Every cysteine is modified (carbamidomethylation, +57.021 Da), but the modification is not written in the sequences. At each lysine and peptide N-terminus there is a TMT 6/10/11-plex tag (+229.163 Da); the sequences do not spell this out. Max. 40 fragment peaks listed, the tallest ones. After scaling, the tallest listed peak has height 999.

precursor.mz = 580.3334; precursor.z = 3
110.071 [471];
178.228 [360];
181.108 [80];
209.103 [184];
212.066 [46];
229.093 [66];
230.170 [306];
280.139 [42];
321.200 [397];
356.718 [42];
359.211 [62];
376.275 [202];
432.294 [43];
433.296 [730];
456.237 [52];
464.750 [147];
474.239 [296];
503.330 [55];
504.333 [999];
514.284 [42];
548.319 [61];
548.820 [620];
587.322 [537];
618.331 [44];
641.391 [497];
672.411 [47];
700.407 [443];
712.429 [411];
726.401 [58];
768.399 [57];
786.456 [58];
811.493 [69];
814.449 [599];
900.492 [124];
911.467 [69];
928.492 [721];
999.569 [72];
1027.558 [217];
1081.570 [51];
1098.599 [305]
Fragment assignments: 110.07 (Imm-H) | 181.11 (internal-AH-CO) | 209.10 (internal-AH) | 229.09 (internal-NN) | 230.17 (tag ion) | 280.14 (internal-AHA) | 321.20 (y4²⁺) | 356.72 (y5²⁺) | 359.21 (b1) | 376.28 (y1) | 433.30 (y2) | 474.24 (b2) | 504.33 (y3) | 587.32 (b3) | 618.33 (b9²⁺) | 641.39 (y4) | 672.41 (a4) | 700.41 (b4) | 712.43 (y5) | 786.46 (a5) | 811.49 (y6) | 814.45 (b5) | 900.49 (a6) | 911.47 (b6-NH3) | 928.49 (b6) | 999.57 (a7) | 1027.56 (b7) | 1081.57 (b8-NH3) | 1098.60 (b8)
Assignment: EDLLNNVAHAGK
How sure: 99%
Mods: only the fixed ones
Theoretical neutral mass: 1737.9779 Da
Bonds covered: 11 of 11
Protein match: 4-aminobutyrate aminotransferase, mitochondrial (Abat, P50554)
Protein positions: 402-413
Species: Rattus norvegicus
Measured neutral mass: 1737.978 Da

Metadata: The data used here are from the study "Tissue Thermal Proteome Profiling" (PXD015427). The sample material stems from Rattus norvegicus. For digestion, trypsin was used. Mass spectrometer Q Exactive, fragmentation HCD.